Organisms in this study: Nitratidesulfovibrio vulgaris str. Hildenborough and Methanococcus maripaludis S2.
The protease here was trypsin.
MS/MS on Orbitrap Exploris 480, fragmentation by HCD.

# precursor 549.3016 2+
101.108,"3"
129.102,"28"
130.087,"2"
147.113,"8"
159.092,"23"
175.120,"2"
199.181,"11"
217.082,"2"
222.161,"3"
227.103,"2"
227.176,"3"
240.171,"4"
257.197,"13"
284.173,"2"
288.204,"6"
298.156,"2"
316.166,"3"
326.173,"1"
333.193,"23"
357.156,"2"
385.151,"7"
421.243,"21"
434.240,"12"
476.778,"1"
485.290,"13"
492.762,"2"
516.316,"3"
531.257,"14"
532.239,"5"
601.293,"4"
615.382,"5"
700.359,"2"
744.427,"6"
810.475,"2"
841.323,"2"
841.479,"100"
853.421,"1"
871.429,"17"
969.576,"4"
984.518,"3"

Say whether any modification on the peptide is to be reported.
No.

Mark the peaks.
147.11 → y1
284.17 → y2
601.29 → y5
700.36 → y6
871.43 → y8
984.52 → y9
492.76 → y9++
227.18 → b2
129.10 → y1-H2O
130.09 → y1-NH3
853.42 → y8-H2O
199.18 → a2
101.11 → Imm-K

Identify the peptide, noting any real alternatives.
IIGNVTSEHK (confident, 99%)
Likely co-fragmented peptide: KKPEVVEIR, 2+, precursor 549.34. Ions: y1 175.12, b2 257.20, y2 288.20, y4 516.32, y5 615.38, y6 744.43, b7 810.48, y7 841.48, y8 969.58